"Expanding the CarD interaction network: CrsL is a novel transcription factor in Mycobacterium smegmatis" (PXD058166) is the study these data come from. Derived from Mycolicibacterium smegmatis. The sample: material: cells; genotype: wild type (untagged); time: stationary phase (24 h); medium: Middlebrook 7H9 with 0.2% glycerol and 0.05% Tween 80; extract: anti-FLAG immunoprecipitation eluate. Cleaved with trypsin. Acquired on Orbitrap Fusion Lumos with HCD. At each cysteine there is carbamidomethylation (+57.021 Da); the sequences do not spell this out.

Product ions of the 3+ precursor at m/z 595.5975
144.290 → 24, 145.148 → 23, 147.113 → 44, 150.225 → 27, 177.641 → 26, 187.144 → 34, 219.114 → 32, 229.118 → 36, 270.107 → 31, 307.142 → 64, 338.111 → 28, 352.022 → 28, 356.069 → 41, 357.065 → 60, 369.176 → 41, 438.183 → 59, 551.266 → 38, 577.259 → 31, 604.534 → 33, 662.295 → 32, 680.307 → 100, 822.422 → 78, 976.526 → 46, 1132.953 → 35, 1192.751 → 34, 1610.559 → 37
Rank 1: GGDYLADQDAVEIMCK (confidence 90%)
Mods: only the fixed ones; Elemental formula: C74H117N19O28S2; Explained intensity: 35%; Bond coverage: 6 of 15; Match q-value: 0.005; Taxon: Mycolicibacterium smegmatis; Observed mass: 1783.771 Da; Residues whose order the peaks leave open: G1-A6, D7-V11
Interpreted peaks:
m/z 680.31: y5
m/z 307.14: y2
m/z 438.18: y3
m/z 147.11: y1
m/z 551.27: y4
m/z 662.30: y5-H2O
m/z 577.26: b6